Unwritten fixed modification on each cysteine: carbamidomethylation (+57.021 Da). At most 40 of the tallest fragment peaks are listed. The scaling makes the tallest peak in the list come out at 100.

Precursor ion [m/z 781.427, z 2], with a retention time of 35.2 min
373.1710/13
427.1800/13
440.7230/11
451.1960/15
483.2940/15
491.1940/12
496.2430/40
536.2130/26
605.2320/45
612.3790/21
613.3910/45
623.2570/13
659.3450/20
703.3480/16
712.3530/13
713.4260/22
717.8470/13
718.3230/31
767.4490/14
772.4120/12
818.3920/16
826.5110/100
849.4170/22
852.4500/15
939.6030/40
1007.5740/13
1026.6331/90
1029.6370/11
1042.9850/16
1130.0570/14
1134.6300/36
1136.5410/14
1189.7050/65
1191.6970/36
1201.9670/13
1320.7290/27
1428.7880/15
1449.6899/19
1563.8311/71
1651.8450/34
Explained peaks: {"y5": 612.3790, "y6 +T": 713.4260, "y7 +I": 826.5110, "y8 +I": 939.6030, "y9 +S": 1026.6331, "y10 +Y": 1189.7050, "y11 +M": 1320.7290, "b5": 536.2130, "b6 +S": 623.2570, "b8 +II": 849.4170, "b6-H2O": 605.2320, "b7-H2O": 718.3230, "prec-H2O^2": 772.4120}
Interpretation: GSPMYSIITPNILR - very strong
Theoretical neutral mass: 1560.8334 Da; Matched intensity: 48%; Bonds covered: 7 of 13; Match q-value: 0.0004; Protein: Complement C3 (C3, P01024); Protein positions: 22-35; Species: Homo sapiens; Termini: one end was not made by the enzyme

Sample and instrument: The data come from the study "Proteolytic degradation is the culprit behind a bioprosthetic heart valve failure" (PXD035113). The biological source of the sample is Homo sapiens. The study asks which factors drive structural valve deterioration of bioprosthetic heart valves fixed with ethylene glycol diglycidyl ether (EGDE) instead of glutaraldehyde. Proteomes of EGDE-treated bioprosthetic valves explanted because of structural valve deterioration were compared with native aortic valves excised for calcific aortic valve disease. Leaflet tissue homogenised in T-PER with protease inhibitors, acetone precipitation, urea, DTT/iodoacetamide, trypsin digestion, C18 ZipTip desalting; nanoUHPLC C18 (Bruker Fifteen column), timsTOF Pro DDA-PASEF, positive mode. The digestion used trypsin.